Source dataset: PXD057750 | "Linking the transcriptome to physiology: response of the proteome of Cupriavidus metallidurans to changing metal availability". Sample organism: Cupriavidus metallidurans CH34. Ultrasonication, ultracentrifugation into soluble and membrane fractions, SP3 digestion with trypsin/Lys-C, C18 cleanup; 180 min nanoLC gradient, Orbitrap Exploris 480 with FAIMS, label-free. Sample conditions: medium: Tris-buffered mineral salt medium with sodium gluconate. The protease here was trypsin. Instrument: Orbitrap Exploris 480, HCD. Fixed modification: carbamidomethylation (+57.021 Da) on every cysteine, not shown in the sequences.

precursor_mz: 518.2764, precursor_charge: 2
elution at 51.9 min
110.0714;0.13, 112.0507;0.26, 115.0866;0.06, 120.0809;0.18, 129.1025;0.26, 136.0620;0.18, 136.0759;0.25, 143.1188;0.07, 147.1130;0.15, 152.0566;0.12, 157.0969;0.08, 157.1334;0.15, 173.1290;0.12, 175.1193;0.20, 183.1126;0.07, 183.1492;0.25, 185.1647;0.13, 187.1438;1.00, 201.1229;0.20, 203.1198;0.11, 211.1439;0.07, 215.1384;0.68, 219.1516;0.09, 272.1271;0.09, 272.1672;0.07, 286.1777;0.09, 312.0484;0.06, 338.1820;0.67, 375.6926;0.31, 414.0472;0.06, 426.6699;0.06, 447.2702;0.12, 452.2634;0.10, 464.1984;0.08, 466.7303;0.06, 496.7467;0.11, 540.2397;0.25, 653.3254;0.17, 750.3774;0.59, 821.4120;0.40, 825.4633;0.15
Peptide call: TLAPISDYR - 99%
Calculated mass: 1034.5397 Da
Error: -1.4 ppm
Bond coverage: 6 of 8
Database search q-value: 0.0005
Protein: N-acetylmuramoyl-L-alanine amidase AmiC (amiC, Q1LR14)
Residues: 142-150
Taxon: Cupriavidus metallidurans
Neutral mass: 1034.538 Da
Order not shown by the fragments: T1-L2, S6-D7
Annotation:
175.1193  y1
338.1820  y2
540.2397  y4
653.3254  y5
750.3774  y6
375.6926  y6 2+
821.4120  y7
215.1384  b2
286.1777  b3
187.1438  a2
173.1290  int. IS-CO
183.1126  int. IS-H2O
183.1492  int. PI-CO
201.1229  int. IS
211.1439  int. PI
136.0759  immonium Y